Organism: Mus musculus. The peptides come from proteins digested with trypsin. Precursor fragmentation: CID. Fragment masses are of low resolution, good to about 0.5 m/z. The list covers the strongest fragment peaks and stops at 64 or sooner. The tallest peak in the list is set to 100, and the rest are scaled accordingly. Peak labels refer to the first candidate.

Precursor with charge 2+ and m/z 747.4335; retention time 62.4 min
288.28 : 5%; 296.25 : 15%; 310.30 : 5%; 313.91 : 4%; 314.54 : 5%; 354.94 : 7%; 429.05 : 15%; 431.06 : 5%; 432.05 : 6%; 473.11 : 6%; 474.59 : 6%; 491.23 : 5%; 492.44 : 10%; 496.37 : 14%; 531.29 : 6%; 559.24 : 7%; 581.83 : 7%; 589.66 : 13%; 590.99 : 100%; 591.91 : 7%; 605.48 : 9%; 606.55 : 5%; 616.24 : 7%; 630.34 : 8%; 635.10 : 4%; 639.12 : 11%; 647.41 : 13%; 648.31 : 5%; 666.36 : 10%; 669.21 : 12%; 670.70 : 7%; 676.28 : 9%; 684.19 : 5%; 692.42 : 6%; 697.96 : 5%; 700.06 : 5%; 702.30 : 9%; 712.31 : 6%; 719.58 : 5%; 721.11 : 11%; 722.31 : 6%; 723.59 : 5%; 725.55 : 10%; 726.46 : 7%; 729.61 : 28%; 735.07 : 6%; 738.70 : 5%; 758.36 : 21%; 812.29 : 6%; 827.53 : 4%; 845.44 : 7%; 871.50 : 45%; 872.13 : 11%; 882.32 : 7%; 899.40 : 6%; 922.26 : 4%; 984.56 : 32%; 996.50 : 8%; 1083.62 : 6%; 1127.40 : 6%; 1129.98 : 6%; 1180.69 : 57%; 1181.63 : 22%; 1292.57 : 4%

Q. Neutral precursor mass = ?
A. Result 1492.852 Da; calc: (m/z − 1.00728) × 2.

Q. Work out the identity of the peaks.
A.
496.37  y4+
758.36  y6+
871.50  y7+
984.56  y8+
1083.62  y9+
1180.69  y10+
590.99  y10++
647.41  y11++
296.25  b3-H2O+
492.44  b5-H2O+
605.48  b6-H2O+
1181.63  y10+ isotope

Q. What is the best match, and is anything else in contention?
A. ISLPVILM(ox)DETLK(+6) - 99%

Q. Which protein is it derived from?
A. Sarcoplasmic/endoplasmic reticulum calcium ATPase 2 (Atp2a2, O55143), residues 972 to 984.

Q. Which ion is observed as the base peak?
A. That's y10++ at m/z 590.99, in other words the last 10 residues (PVILMDETLK), charge 2+.